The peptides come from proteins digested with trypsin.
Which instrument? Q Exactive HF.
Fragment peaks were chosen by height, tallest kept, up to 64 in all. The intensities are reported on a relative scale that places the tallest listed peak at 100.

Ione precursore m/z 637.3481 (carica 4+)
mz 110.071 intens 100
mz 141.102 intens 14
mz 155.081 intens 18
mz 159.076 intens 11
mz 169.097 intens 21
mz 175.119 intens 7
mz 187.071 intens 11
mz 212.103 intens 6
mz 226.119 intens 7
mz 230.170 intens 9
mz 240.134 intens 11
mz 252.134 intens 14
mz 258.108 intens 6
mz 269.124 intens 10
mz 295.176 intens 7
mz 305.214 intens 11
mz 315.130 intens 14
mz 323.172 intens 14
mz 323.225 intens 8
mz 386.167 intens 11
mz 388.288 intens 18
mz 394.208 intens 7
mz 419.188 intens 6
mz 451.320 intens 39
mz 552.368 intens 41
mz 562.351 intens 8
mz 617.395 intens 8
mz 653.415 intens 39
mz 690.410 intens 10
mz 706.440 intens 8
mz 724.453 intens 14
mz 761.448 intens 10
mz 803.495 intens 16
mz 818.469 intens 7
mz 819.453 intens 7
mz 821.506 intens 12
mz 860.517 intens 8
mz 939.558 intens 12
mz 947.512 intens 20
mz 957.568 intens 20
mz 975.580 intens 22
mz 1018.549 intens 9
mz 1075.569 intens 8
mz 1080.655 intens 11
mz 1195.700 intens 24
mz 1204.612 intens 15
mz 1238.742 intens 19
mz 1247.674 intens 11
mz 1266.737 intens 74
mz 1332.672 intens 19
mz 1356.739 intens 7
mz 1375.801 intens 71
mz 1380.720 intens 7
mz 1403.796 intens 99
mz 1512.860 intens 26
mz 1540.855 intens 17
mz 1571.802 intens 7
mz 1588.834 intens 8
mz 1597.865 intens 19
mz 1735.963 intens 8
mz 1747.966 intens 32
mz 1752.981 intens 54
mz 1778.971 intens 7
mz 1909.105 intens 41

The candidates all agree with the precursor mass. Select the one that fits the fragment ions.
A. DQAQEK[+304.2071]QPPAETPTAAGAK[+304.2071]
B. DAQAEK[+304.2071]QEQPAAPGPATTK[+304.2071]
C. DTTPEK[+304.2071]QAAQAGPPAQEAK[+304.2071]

The answer is B. Matches among the b and y ions: 2 for A, 14 for B and 1 for C.

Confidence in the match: secure, 99%
Marked peaks:
- 552.368: y2
- 653.415: y3
- 451.320: y1
- 975.580: y7
- 947.512: b6
- 957.568: y7-H2O
- 1332.672: b9
- 803.495: y5-H2O
- 1204.612: b8
- 323.172: int APGP
- 724.453: y4
- 252.134: int PGP
- 315.130: b3
- 821.506: y5
- 159.076: a2
- 305.214: intact tag
- 240.134: int PAA
- 187.071: b2
- 386.167: b4
- 761.448: int QAEK[+304.2071]
- 690.410: int EK[+304.2071]Q
- 1075.569: b7
- 706.440: y4-H2O
- 860.517: y6-H2O
- 394.208: int PAAPG
- 819.453: int EK[+304.2071]QE
- 1571.802: b12
- 818.469: int K[+304.2071]QEQ
- 226.119: int APG